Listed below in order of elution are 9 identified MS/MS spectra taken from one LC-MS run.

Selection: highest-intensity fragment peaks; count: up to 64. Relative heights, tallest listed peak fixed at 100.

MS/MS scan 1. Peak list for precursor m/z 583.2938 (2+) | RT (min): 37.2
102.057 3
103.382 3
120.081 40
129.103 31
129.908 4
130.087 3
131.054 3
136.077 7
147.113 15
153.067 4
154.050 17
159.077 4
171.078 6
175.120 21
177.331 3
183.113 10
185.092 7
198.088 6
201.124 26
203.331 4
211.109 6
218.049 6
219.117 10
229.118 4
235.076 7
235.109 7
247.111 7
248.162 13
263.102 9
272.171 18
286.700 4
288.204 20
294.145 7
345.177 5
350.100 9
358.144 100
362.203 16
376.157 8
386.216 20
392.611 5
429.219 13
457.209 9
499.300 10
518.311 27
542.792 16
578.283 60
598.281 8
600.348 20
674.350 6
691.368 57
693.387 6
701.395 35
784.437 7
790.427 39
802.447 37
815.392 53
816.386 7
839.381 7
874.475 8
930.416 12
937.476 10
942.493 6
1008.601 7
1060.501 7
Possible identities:
  EVM(ox)VISENTK (near certain, 99%)
Modified residues: oxidation on M3
Mass error: +2.9 ppm
Share of listed intensity explained: 42%
Bond coverage: 7 of 9
Stretches of unproven order: E1-V2, S6-E7
Matched peaks:
102.057 3 a1
103.382 3 ?
120.081 40 ?
129.103 31 y1-H2O
129.908 4 ?
130.087 3 y1-NH3
131.054 3 ?
136.077 7 ?
147.113 15 y1
153.067 4 ?
154.050 17 ?
159.077 4 ?
171.078 6 ?
175.120 21 ?
177.331 3 ?
183.113 10 ?
185.092 7 ?
198.088 6 ?
201.124 26 a2
203.331 4 ?
211.109 6 b2-H2O
218.049 6 ?
219.117 10 ?
229.118 4 b2
235.076 7 ?
235.109 7 ?
247.111 7 ?
248.162 13 y2
263.102 9 ?
272.171 18 ?
286.700 4 ?
288.204 20 ?
294.145 7 ?
345.177 5 y3-NH3
350.100 9 ?
358.144 100 b3-H2O
362.203 16 y3
376.157 8 b3
386.216 20 ?
392.611 5 ?
429.219 13 ?
457.209 9 b4-H2O
499.300 10 ?
518.311 27 ?
542.792 16 ?
578.283 60 y5
598.281 8 ?
600.348 20 ?
674.350 6 ?
691.368 57 y6
693.387 6 ?
701.395 35 ?
784.437 7 ?
790.427 39 y7
802.447 37 ?
815.392 53 ?
816.386 7 ?
839.381 7 ?
874.475 8 ?
930.416 12 ?
937.476 10 y8
942.493 6 ?
1008.601 7 ?
1060.501 7 ?

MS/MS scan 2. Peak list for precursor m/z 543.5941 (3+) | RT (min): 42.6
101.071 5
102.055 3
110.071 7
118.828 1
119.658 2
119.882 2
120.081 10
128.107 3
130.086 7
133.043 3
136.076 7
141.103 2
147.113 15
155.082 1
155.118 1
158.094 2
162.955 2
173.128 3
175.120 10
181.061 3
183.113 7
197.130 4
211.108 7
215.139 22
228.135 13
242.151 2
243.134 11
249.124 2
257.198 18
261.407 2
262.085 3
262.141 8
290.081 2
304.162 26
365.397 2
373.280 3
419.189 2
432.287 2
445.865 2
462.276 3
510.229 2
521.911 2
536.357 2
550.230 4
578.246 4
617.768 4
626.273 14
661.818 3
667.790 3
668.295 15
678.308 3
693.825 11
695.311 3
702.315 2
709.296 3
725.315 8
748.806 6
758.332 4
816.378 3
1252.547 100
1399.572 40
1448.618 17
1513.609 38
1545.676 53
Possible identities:
  LELQQHM(ox)NSLDER (very likely, 90%)
Modified residues: oxidation on M7
Mass error: -1.2 ppm
Share of listed intensity explained: 17%
Bond coverage: 4 of 12
Stretches of unproven order: L1-E2, L3-L10
Matched peaks:
101.071 5 immonium Q
102.055 3 immonium E
110.071 7 immonium H
118.828 1 ?
119.658 2 ?
119.882 2 ?
120.081 10 ?
128.107 3 ?
130.086 7 ?
133.043 3 ?
136.076 7 ?
141.103 2 ?
147.113 15 ?
155.082 1 ?
155.118 1 ?
158.094 2 y1-NH3
162.955 2 ?
173.128 3 ?
175.120 10 y1
181.061 3 ?
183.113 7 ?
197.130 4 ?
211.108 7 ?
215.139 22 a2
228.135 13 ?
242.151 2 ?
243.134 11 b2
249.124 2 ?
257.198 18 ?
261.407 2 ?
262.085 3 ?
262.141 8 ?
290.081 2 ?
304.162 26 y2
365.397 2 ?
373.280 3 ?
419.189 2 y3
432.287 2 ?
445.865 2 ?
462.276 3 ?
510.229 2 ?
521.911 2 ?
536.357 2 ?
550.230 4 ?
578.246 4 ?
617.768 4 ?
626.273 14 ?
661.818 3 ?
667.790 3 ?
668.295 15 ?
678.308 3 ?
693.825 11 y11(2+)
695.311 3 ?
702.315 2 ?
709.296 3 ?
725.315 8 ?
748.806 6 ?
758.332 4 ?
816.378 3 ?
1252.547 100 ?
1399.572 40 ?
1448.618 17 ?
1513.609 38 ?
1545.676 53 ?

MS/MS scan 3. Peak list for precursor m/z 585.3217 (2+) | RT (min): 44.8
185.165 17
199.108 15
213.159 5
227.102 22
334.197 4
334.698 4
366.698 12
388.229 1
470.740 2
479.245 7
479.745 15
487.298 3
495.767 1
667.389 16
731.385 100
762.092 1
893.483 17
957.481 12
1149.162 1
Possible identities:
  IVPEPM(ox)VVNR (very likely, 90%)
Modified residues: oxidation on M6
Mass error: +1.2 ppm
Share of listed intensity explained: 84%
Bond coverage: 4 of 9
Stretches of unproven order: I1-V2, P3-E4, P5-M6, V8-R10
Matched peaks:
185.165 17 a2
199.108 15 internal PE-CO
213.159 5 b2
227.102 22 internal PE
334.197 4 ?
334.698 4 ?
366.698 12 ?
388.229 1 y3
470.740 2 ?
479.245 7 y8(2+)
479.745 15 ?
487.298 3 y4
495.767 1 ?
667.389 16 y6-CH4SO
731.385 100 y6
762.092 1 ?
893.483 17 y8-CH4SO
957.481 12 y8
1149.162 1 ?

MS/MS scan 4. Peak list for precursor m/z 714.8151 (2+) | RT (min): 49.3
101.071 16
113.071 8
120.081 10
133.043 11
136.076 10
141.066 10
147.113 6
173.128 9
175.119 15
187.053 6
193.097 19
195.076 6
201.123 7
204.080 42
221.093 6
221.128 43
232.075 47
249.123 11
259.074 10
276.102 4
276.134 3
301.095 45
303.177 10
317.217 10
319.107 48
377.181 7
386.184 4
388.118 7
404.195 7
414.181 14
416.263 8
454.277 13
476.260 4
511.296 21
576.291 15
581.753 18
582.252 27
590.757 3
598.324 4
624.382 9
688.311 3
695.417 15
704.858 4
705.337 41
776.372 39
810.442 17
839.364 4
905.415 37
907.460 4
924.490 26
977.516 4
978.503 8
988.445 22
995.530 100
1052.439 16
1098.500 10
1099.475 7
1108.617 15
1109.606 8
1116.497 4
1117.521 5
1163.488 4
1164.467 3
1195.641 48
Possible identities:
  TFQM(ox)EAEC(cam)LQR (near certain, 99%)
Modified residues: oxidation on M4 and carbamidomethylation on C8
Mass error: -1.2 ppm
Share of listed intensity explained: 35%
Bond coverage: 9 of 10
Stretches of unproven order: T1-F2
Matched peaks:
101.071 16 immonium Q
113.071 8 ?
120.081 10 immonium F
133.043 11 immonium C(cam)
136.076 10 ?
141.066 10 ?
147.113 6 ?
173.128 9 ?
175.119 15 y1
187.053 6 ?
193.097 19 ?
195.076 6 ?
201.123 7 ?
204.080 42 ?
221.093 6 ?
221.128 43 a2
232.075 47 ?
249.123 11 b2
259.074 10 ?
276.102 4 ?
276.134 3 ?
301.095 45 ?
303.177 10 y2
317.217 10 ?
319.107 48 ?
377.181 7 b3
386.184 4 ?
388.118 7 ?
404.195 7 ?
414.181 14 ?
416.263 8 y3
454.277 13 ?
476.260 4 ?
511.296 21 ?
576.291 15 y4
581.753 18 y9-H2O(2+)
582.252 27 y9-NH3(2+)
590.757 3 y9(2+)
598.324 4 ?
624.382 9 ?
688.311 3 y5-NH3
695.417 15 ?
704.858 4 ?
705.337 41 y5
776.372 39 y6
810.442 17 ?
839.364 4 ?
905.415 37 y7
907.460 4 ?
924.490 26 ?
977.516 4 ?
978.503 8 ?
988.445 22 y8-CH4SO
995.530 100 ?
1052.439 16 y8
1098.500 10 ?
1099.475 7 ?
1108.617 15 ?
1109.606 8 ?
1116.497 4 ?
1117.521 5 ?
1163.488 4 y9-NH3
1164.467 3 ?
1195.641 48 ?
Probable second peptide in the scan: C(cam)ASIANDALGHGLK, 2+, precursor 713.86. Ions: 147.113 = y1; 232.075 = b2; 317.217 = y3; 319.107 = b3; 454.277 = y4; 511.296 = y5; 624.382 = y6; 695.417 = y7; 810.442 = y8; 924.490 = y9; 995.530 = y10; 1108.617 = y11; 1195.641 = y12

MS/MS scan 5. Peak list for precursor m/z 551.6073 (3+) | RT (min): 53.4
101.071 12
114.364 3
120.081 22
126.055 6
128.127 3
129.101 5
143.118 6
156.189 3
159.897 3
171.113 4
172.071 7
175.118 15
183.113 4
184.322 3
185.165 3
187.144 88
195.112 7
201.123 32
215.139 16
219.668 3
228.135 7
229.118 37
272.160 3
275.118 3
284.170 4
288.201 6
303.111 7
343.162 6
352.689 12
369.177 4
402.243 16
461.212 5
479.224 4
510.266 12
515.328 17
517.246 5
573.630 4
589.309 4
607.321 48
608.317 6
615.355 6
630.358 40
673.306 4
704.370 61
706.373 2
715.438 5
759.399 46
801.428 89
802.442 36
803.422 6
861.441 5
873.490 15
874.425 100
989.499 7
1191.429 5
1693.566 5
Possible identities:
  TIGNMFSTPPPPEHK (near certain, 99%)
Modified residues: none
Mass error: -1.7 ppm
Share of listed intensity explained: 47%
Bond coverage: 9 of 14
Stretches of unproven order: T1-I2, N4-M5, S7-T8, P12-E13, H14-K15
Matched peaks:
101.071 12 ?
114.364 3 ?
120.081 22 immonium F
126.055 6 ?
128.127 3 ?
129.101 5 y1-H2O
143.118 6 internal IG-CO
156.189 3 ?
159.897 3 ?
171.113 4 internal IG
172.071 7 internal GN
175.118 15 ?
183.113 4 ?
184.322 3 ?
185.165 3 ?
187.144 88 a2
195.112 7 internal PP
201.123 32 ?
215.139 16 b2
219.668 3 ?
228.135 7 ?
229.118 37 ?
272.160 3 b3
275.118 3 ?
284.170 4 y2
288.201 6 ?
303.111 7 internal GNM
343.162 6 ?
352.689 12 y6(2+)
369.177 4 b4-NH3
402.243 16 ?
461.212 5 internal PPEH
479.224 4 ?
510.266 12 y4
515.328 17 ?
517.246 5 b5
573.630 4 ?
589.309 4 y5-H2O
607.321 48 y5
608.317 6 ?
615.355 6 ?
630.358 40 ?
673.306 4 ?
704.370 61 y6
706.373 2 ?
715.438 5 ?
759.399 46 ?
801.428 89 y7
802.442 36 ?
803.422 6 ?
861.441 5 ?
873.490 15 ?
874.425 100 ?
989.499 7 y9
1191.429 5 ?
1693.566 5 ?
Probable second peptide in the scan: GGLDEDINIR, 2+, precursor 551.28. Ions: 175.118 = y1; 228.135 = b3; 288.201 = y2; 343.162 = b4; 402.243 = y3; 515.328 = y4; 630.358 = y5; 759.399 = y6; 874.425 = y7

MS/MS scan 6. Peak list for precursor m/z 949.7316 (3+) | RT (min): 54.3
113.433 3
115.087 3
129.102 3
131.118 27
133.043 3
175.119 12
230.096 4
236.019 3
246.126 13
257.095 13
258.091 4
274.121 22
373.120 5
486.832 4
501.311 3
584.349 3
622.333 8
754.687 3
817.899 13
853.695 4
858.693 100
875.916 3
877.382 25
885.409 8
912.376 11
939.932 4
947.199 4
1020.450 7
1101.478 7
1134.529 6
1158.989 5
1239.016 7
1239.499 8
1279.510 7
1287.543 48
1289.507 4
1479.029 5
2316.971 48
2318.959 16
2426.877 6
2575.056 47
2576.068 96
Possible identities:
  LC(cam)PC(cam)DYC(cam)EDEFDREC(cam)PTVPTKR (very likely, 90%)
Modified residues: carbamidomethylation on C2, carbamidomethylation on C4, carbamidomethylation on C7 and carbamidomethylation on C15
Mass error: -1.4 ppm
Share of listed intensity explained: 48%
Bond coverage: 9 of 21
Stretches of unproven order: L1-C2, Y6-C7, E8-D9, E10-D12, R13-V18, P19-K21
Matched peaks:
113.433 3 ?
115.087 3 ?
129.102 3 ?
131.118 27 ?
133.043 3 immonium C(cam)
175.119 12 y1
230.096 4 ?
236.019 3 ?
246.126 13 a2
257.095 13 ?
258.091 4 ?
274.121 22 b2
373.120 5 ?
486.832 4 ?
501.311 3 y4
584.349 3 ?
622.333 8 y10(2+)
754.687 3 ?
817.899 13 y13(2+)
853.695 4 ?
858.693 100 y20(3+)
875.916 3 ?
877.382 25 ?
885.409 8 ?
912.376 11 ?
939.932 4 y15(2+)
947.199 4 ?
1020.450 7 ?
1101.478 7 y17(2+)
1134.529 6 ?
1158.989 5 y18(2+)
1239.016 7 y19(2+)
1239.499 8 ?
1279.510 7 ?
1287.543 48 y20(2+)
1289.507 4 ?
1479.029 5 ?
2316.971 48 y18
2318.959 16 ?
2426.877 6 b19-NH3
2575.056 47 ?
2576.068 96 ?

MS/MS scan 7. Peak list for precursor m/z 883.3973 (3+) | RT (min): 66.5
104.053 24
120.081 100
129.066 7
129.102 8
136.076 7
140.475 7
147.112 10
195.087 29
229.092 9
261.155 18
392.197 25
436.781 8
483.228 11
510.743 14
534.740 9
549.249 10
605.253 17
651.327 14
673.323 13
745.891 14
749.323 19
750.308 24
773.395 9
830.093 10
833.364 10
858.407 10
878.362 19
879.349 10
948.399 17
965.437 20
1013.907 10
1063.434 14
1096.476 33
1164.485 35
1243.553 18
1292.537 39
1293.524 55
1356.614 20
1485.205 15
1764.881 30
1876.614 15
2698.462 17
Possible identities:
  GHLDNISNNMFIGATNAENNEMNK (near certain, 99%)
Modified residues: none
Mass error: -2.0 ppm
Share of listed intensity explained: 60%
Bond coverage: 12 of 23
Stretches of unproven order: G1-H2, L3-N9, G13-A14, N16-A17, N19-E21
Matched peaks:
104.053 24 immonium M
120.081 100 immonium F
129.066 7 internal GA
129.102 8 y1-H2O
136.076 7 ?
140.475 7 ?
147.112 10 y1
195.087 29 b2
229.092 9 internal NN
261.155 18 y2
392.197 25 y3
436.781 8 ?
483.228 11 b9(2+)
510.743 14 ?
534.740 9 ?
549.249 10 ?
605.253 17 ?
651.327 14 ?
673.323 13 ?
745.891 14 ?
749.323 19 y6
750.308 24 ?
773.395 9 ?
830.093 10 ?
833.364 10 y15-H2O(2+)
858.407 10 ?
878.362 19 y7
879.349 10 ?
948.399 17 b9-NH3
965.437 20 b9
1013.907 10 ?
1063.434 14 y9
1096.476 33 b10
1164.485 35 y10
1243.553 18 b11
1292.537 39 y12
1293.524 55 ?
1356.614 20 b12
1485.205 15 ?
1764.881 30 ?
1876.614 15 ?
2698.462 17 ?

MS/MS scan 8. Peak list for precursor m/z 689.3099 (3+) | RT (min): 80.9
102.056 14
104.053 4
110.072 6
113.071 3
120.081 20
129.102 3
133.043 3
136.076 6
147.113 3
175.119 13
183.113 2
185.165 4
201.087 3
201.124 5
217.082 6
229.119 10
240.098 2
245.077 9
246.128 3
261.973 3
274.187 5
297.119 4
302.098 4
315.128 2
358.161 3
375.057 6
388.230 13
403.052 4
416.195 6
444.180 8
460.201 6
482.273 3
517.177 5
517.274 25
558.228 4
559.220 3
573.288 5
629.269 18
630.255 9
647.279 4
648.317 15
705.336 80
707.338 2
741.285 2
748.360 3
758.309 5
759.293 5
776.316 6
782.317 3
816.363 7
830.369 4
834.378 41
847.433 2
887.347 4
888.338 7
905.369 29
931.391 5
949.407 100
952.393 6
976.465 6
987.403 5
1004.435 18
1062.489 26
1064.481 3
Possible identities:
  EGAGFNAEEVIDEGMENVR (near certain, 99%)
Modified residues: none
Mass error: +1.0 ppm
Share of listed intensity explained: 83%
Bond coverage: 13 of 18
Stretches of unproven order: E1-G4, F5-A7
Matched peaks:
102.056 14 a1
104.053 4 immonium M
110.072 6 ?
113.071 3 ?
120.081 20 immonium F
129.102 3 ?
133.043 3 ?
136.076 6 ?
147.113 3 ?
175.119 13 y1
183.113 2 ?
185.165 4 ?
201.087 3 internal AE
201.124 5 internal EV-CO
217.082 6 internal DE-CO
229.119 10 internal EV
240.098 2 b3-H2O
245.077 9 internal DE
246.128 3 ?
261.973 3 ?
274.187 5 y2
297.119 4 b4-H2O
302.098 4 internal DEG
315.128 2 b4
358.161 3 internal EEV
375.057 6 ?
388.230 13 y3
403.052 4 ?
416.195 6 ?
444.180 8 ?
460.201 6 ?
482.273 3 ?
517.177 5 ?
517.274 25 y4
558.228 4 b6-H2O
559.220 3 b6-NH3
573.288 5 ?
629.269 18 b7-H2O
630.255 9 b7-NH3
647.279 4 b7
648.317 15 y5
705.336 80 y6
707.338 2 ?
741.285 2 ?
748.360 3 ?
758.309 5 b8-H2O
759.293 5 b8-NH3
776.316 6 b8
782.317 3 ?
816.363 7 y7-H2O
830.369 4 ?
834.378 41 y7
847.433 2 ?
887.347 4 b9-H2O
888.338 7 b9-NH3
905.369 29 b9
931.391 5 y8-H2O
949.407 100 y8
952.393 6 ?
976.465 6 ?
987.403 5 b10-NH3
1004.435 18 b10
1062.489 26 y9
1064.481 3 ?

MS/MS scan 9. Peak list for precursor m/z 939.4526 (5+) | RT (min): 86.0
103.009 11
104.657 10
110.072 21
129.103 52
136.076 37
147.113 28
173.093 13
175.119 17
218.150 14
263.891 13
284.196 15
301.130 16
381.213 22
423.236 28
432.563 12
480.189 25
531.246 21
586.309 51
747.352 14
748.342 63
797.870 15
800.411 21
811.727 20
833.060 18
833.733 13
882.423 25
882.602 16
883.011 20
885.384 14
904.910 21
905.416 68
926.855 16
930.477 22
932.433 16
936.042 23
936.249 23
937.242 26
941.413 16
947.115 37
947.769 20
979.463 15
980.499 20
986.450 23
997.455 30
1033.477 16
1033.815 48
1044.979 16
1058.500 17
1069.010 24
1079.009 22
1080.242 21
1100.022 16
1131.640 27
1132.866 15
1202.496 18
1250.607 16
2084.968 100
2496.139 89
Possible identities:
  TALHYAC(cam)QLGNHEVVDYLLPHYENPYIKDELGM(ox)SPIDYAK (very likely, 90%)
Modified residues: carbamidomethylation on C7 and oxidation on M33
Mass error: -0.8 ppm
Share of listed intensity explained: 52%
Bond coverage: 15 of 39
Stretches of unproven order: T1-A2, L3-H4, A6-L9, G10-E13, V15-D16, P20-Y26, I27-L31, G32-D37
Matched peaks:
103.009 11 ?
104.657 10 ?
110.072 21 immonium H
129.103 52 y1-H2O
136.076 37 immonium Y
147.113 28 y1
173.093 13 b2
175.119 17 ?
218.150 14 y2
263.891 13 ?
284.196 15 ?
301.130 16 internal HY
381.213 22 y3
423.236 28 b4
432.563 12 ?
480.189 25 ?
531.246 21 ?
586.309 51 b5
747.352 14 ?
748.342 63 b13(2+)
797.870 15 b14(2+)
800.411 21 ?
811.727 20 ?
833.060 18 ?
833.733 13 ?
882.423 25 ?
882.602 16 ?
883.011 20 ?
885.384 14 ?
904.910 21 b16(2+)
905.416 68 ?
926.855 16 ?
930.477 22 ?
932.433 16 ?
936.042 23 precursor-NH3(5+)
936.249 23 precursor-NH3(5+) M+1
937.242 26 ?
941.413 16 ?
947.115 37 ?
947.769 20 ?
979.463 15 y9-H2O
980.499 20 ?
986.450 23 b17(2+)
997.455 30 y9
1033.477 16 b26(3+)
1033.815 48 b26(3+) M+1
1044.979 16 ?
1058.500 17 b9
1069.010 24 ?
1079.009 22 ?
1080.242 21 ?
1100.022 16 ?
1131.640 27 ?
1132.866 15 ?
1202.496 18 ?
1250.607 16 ?
2084.968 100 b18
2496.139 89 y21

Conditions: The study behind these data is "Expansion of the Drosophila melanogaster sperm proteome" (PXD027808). This sample is of Drosophila melanogaster origin. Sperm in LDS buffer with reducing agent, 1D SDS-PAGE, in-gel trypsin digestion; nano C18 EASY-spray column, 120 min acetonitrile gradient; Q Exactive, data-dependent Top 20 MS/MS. The enzyme used for digestion was trypsin. Instrument of acquisition: Q Exactive.